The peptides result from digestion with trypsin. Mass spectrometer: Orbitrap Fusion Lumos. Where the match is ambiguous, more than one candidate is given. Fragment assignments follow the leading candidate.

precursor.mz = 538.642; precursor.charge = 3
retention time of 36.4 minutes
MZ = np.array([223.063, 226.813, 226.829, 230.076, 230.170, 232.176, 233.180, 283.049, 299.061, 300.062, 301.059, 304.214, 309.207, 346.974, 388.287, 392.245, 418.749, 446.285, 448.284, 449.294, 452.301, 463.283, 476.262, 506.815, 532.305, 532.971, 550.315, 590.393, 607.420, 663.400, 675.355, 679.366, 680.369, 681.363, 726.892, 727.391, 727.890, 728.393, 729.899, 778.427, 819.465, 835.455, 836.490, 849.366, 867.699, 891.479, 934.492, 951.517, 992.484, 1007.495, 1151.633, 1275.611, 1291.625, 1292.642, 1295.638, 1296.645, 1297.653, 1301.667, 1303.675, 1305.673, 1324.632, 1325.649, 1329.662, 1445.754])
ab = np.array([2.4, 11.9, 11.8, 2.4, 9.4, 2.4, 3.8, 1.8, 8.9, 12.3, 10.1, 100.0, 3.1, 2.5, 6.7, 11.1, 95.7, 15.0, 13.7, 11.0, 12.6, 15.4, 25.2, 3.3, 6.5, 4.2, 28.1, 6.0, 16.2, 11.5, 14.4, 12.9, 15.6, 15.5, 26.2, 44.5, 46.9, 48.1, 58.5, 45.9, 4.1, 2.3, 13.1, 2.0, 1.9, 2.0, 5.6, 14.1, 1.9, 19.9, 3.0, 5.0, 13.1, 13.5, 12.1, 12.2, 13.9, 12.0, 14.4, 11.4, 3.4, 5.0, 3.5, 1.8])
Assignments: 607.420 is y2, 304.214 is y2++, 836.490 is y5, 418.749 is y5++, 951.517 is y6, 476.262 is y6++, 1151.633 is y8, 392.245 is b1, 463.283 is b2, 550.315 is b3, 663.400 is b4, 778.427 is b5, 835.455 is b6, 1007.495 is b8, 590.393 is y2-NH3, 819.465 is y5-NH3, 934.492 is y6-NH3, 532.305 is b3-H2O, 230.076 is N(+0.98)GG internal
Best hit: (+304.21)-SASLN(+0.98)GGDK(+304.21)R 0.99
Elemental formula: C55[13C]14H118N16[15N]4O23
Monoisotopic mass: 1612.9030 Da
Protein: General secretory pathway protein K (Bd1587, Q6MMN9)
Location: 180-189
Residues the ladder does not order: G7-D8, K9-R10